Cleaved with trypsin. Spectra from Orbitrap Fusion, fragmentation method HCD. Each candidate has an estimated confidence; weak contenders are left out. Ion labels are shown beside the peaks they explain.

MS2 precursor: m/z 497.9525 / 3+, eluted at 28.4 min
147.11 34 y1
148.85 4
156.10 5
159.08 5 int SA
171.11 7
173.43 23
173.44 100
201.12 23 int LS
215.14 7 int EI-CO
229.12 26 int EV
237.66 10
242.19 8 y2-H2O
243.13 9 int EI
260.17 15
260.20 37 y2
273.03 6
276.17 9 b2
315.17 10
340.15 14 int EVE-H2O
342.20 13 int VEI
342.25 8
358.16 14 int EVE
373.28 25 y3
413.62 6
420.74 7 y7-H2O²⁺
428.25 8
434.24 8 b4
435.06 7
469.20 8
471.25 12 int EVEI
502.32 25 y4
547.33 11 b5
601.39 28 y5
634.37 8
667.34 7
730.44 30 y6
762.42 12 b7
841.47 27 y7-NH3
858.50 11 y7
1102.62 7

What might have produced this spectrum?
FKSALSQEVEILK
Certainty: firm, 99%

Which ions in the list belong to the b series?
b2, b4, b5 and b7.

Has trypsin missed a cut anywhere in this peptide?
The missed-cleavage count is 1, with no cut after K2.